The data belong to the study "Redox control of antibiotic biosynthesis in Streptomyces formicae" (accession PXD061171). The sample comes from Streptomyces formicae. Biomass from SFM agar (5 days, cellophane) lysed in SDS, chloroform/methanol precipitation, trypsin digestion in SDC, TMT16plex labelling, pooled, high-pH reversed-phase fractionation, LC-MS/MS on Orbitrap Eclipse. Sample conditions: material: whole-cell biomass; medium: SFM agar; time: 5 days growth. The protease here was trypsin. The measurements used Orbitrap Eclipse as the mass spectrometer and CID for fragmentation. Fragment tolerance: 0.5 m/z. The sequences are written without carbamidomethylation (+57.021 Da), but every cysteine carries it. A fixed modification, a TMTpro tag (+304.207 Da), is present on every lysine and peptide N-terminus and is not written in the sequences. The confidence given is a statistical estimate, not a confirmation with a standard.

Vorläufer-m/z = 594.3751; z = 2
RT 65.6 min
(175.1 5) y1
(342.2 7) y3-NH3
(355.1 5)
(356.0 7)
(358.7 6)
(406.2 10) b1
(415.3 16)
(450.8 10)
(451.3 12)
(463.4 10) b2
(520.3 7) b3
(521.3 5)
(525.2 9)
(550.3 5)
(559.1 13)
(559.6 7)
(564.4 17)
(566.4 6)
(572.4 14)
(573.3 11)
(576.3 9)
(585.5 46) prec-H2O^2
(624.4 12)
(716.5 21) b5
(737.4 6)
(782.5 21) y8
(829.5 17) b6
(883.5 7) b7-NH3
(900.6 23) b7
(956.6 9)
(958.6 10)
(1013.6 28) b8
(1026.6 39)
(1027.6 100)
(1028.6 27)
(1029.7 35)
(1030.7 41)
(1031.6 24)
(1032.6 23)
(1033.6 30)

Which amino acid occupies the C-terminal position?
It is arginine (R).

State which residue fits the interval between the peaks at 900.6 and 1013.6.
Difference 113.0, in line with leucine or isoleucine (L/I) (residue mass 113.1).

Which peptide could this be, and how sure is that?
  TGGPVLALR (prob. 99%)

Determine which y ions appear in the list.
y1 and y8.

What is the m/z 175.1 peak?
For m/z 175.1, the assignment is y1: the last residue (R), charge 1+.

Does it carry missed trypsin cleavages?
No missed cleavages.